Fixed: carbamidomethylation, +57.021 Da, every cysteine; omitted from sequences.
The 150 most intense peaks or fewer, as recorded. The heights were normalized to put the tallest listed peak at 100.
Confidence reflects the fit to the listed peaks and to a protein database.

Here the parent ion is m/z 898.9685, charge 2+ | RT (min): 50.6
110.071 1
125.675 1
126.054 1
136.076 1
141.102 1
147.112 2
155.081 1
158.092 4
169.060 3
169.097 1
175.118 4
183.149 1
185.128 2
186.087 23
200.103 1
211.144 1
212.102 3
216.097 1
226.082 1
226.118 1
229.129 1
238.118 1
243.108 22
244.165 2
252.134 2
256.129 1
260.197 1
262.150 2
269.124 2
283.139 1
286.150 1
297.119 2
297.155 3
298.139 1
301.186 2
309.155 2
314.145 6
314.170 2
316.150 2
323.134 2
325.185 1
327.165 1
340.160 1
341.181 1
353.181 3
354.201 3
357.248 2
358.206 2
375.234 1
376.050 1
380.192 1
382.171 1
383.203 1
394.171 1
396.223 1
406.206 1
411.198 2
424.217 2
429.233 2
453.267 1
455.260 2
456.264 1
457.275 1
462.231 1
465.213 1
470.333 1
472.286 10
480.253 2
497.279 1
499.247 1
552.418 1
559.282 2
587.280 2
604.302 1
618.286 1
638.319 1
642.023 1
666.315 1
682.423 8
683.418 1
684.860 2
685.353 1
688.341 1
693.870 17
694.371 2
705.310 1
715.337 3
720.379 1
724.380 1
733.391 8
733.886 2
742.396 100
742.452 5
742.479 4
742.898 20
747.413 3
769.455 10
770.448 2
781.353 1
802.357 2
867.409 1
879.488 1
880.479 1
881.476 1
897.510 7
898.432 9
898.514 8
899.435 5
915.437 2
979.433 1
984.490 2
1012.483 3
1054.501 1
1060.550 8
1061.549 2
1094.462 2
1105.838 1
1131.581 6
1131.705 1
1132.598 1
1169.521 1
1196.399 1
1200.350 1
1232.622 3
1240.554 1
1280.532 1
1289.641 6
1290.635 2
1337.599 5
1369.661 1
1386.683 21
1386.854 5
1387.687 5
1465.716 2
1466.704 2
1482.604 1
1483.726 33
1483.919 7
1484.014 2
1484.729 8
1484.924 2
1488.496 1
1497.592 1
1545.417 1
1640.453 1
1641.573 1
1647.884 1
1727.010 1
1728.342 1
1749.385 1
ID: NAGAPPGTAYQSPLPLSR (99%)
Modifications: none
Theoretical neutral mass: 1795.9217 Da
Matched intensity: 53%
Bond coverage: 11 of 17
Observed mass: 1795.922 Da
Order not fixed by the main ion series: N1-A2, P6-T8, A9-Q11, P13-L14
Peaks accounted for: 136.076 Y immonium; 141.102 internal-AP-CO; 155.081 internal-PG; 158.092 a2; 169.060 b2-NH3; 169.097 internal-AP; 175.118 y1; 183.149 internal-PL-CO; 186.087 b2; 200.103 internal-AGA; 211.144 internal-PL; 216.097 internal-QS; 226.082 b3-NH3; 226.118 internal-GAP; 238.118 internal-PGT-H2O; 243.108 b3; 252.134 internal-PPG; 256.129 internal-PGT; 262.150 y2; 286.150 a4; 297.119 b4-NH3; 297.155 internal-AGAP; 314.145 b4; 327.165 internal-PGTA; 353.181 internal-PPGT; 358.206 y3-NH3; 375.234 y3; 383.203 a5; 394.171 b5-NH3; 411.198 b5; 424.217 internal-PPGTA; 455.260 y4-NH3; 456.264 y4-NH3 iso1; 472.286 y4; 587.280 internal-PPGTAY; 618.286 internal-PGTAYQ; 666.315 b8; 682.423 y6; 684.860 y13-H2O++; 685.353 y13-NH3++; 693.870 y13++; 694.371 y13++ iso1; 733.391 y14-H2O++; 742.396 y14++; 742.898 y14++ iso1; 769.455 y7; 880.479 y8-NH3; 881.476 y8-NH3 iso1

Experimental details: This sample is of Homo sapiens origin. The sample: clinical group: histologically normal; time: adult; material: CD8+ T cells; extract: basic reversed-phase peptide fractionation; method: basic reversed-phase fractionation, LTQ Orbitrap Elite; fraction: 12. Fragmentation by HCD.